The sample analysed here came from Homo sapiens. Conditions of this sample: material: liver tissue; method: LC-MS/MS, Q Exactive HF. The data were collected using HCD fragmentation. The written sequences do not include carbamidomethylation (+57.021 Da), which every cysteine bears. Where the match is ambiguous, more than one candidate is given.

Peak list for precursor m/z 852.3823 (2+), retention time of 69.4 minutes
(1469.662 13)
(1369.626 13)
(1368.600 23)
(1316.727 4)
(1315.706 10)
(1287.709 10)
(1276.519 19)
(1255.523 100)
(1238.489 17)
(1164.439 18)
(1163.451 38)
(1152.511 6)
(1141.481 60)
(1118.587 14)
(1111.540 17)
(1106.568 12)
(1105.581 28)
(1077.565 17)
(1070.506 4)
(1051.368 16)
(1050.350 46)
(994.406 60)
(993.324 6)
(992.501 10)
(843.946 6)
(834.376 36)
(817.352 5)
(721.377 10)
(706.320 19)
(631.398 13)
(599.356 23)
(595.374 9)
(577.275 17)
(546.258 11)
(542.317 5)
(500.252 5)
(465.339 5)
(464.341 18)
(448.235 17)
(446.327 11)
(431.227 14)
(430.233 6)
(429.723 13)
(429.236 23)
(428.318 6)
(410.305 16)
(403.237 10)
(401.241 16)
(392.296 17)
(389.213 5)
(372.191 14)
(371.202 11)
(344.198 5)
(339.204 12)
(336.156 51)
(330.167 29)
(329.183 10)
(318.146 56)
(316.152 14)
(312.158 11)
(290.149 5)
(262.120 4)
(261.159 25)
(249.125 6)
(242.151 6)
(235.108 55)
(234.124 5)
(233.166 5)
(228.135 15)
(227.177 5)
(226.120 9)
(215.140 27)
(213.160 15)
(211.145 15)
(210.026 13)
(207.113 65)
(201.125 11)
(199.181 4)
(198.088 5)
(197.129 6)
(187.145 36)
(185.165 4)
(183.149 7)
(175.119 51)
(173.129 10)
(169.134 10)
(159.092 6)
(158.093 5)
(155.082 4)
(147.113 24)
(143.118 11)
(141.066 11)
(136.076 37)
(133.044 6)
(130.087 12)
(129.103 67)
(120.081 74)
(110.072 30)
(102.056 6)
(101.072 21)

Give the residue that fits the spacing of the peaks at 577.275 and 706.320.
Peak-to-peak difference 129.045; matches glutamate (E), residue mass 129.043.

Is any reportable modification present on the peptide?
No modification to report.

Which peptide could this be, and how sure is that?
SFTINFCQEECLR, 99%

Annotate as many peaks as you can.
* 175.119 = y1
* 448.235 = y3
* 577.275 = y4
* 706.320 = y5
* 834.376 = y6
* 994.406 = y7
* 1141.481 = y8
* 1255.523 = y9
* 1368.600 = y10
* 1469.662 = y11
* 235.108 = b2
* 336.156 = b3
* 158.093 = y1-NH3
* 817.352 = y6-NH3
* 1238.489 = y9-NH3
* 318.146 = b3-H2O
* 431.227 = b4-H2O
* 546.258 = b5-NH3
* 207.113 = a2
* 187.145 = int TI-CO
* 197.129 = int TI-H2O
* 215.140 = int TI
* 228.135 = int IN
* 234.124 = int NF-CO
* 249.125 = int FT
* 262.120 = int NF
* 329.183 = int TIN
* 101.072 = immonium Q
* 102.056 = immonium E
* 120.081 = immonium F
* 133.044 = immonium C(cam)

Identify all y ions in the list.
y1, y3, y4, y5, y6, y7, y8, y9, y10 and y11.

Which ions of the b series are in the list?
b2 and b3.

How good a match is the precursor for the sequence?
The calculated m/z equals 852.3794; accordingly, the error equals +3.4 ppm.